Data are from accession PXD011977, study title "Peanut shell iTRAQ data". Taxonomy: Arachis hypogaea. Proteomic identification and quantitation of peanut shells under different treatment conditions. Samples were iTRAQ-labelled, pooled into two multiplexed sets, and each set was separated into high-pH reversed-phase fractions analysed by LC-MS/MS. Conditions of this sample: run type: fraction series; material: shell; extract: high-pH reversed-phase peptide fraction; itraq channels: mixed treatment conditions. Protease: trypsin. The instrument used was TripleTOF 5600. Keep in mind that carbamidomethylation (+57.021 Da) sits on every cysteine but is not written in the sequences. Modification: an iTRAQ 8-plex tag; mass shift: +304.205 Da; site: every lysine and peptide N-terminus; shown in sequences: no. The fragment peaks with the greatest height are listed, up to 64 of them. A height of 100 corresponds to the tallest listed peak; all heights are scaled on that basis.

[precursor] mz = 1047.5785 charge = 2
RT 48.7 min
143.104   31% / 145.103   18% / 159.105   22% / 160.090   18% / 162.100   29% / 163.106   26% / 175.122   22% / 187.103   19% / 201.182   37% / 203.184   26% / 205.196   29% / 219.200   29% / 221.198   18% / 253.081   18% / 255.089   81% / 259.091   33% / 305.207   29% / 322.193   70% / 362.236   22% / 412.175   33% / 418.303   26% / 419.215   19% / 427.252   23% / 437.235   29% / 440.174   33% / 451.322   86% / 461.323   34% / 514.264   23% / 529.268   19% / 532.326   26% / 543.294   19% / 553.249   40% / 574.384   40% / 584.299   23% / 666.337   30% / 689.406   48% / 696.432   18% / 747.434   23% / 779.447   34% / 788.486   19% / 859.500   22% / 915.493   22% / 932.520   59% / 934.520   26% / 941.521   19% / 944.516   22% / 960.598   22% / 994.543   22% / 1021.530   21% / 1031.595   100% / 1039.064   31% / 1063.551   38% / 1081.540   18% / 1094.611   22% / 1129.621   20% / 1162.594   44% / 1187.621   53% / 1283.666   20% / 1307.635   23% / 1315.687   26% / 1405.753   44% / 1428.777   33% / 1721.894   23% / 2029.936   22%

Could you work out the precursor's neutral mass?
That works out to 2093.142 Da: (m/z − 1.00728) × 2.

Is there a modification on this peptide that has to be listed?
None.

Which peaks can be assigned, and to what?
175.12 is y1 +R; 322.19 is y2 +F; 932.52 is y8; 1031.60 is y9 +V; 362.24 is b1 +G; 574.38 is b3 +VL; 689.41 is b4 +D; 788.49 is b5 +V; 1063.55 is b7 +CD; 1162.59 is b8 +V; 915.49 is y8-NH3; 1039.06 is precursor-NH3++

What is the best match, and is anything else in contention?
GVLDVCDVPLVSVDFR
Est. probability: 0.99
Close rivals: none

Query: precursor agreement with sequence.
The error is +13.9 ppm relative to the theoretical m/z of 1047.5640.

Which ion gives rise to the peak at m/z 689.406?
m/z 689.406 is identified as b4, representing the first 4 residues (GVLD), charge 1+.

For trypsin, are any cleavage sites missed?
No missed cleavages.

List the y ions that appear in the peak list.
y1, y2, y8 and y9.